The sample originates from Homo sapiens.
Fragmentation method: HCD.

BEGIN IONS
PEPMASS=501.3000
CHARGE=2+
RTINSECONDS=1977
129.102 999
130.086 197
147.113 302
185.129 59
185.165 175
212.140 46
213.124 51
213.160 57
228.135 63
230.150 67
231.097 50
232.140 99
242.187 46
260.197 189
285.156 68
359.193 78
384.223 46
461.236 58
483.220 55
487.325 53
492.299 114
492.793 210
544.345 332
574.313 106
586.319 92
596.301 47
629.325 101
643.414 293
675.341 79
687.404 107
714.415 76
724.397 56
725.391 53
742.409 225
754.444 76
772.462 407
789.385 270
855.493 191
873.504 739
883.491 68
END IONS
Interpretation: KTEVGGGILK
Confidence in the match: 90%
Modifications: none | Chemical formula: C44H80N12O14 | Calculated monoisotopic mass: 1000.5917 Da | Mass error: -6.2 ppm | Taxon: Homo sapiens | Precursor neutral mass: 1000.585 Da | Order not fixed by the main ion series: none
Labelled peaks: y(1) (147.11); y(2) (260.20); y(5) (487.33); y(6) (544.35); y(7) (643.41); y(8) (772.46); y(9) (873.50); b(2) (230.15); b(3) (359.19); b(7) (629.33); b(8) (742.41); b(9) (855.49); y(1)-H2O (129.10); y(1)-NH3 (130.09); y(2)-H2O (242.19); y(8)-H2O (754.44); b(2)-H2O (212.14); b(2)-NH3 (213.12); b(8)-H2O (724.40); a(8) (714.42); precursor-H2O^2 (492.30); precursor-NH3^2 (492.79); int(GGI) (228.14); int(TE) (231.10); int(GGGI) (285.16)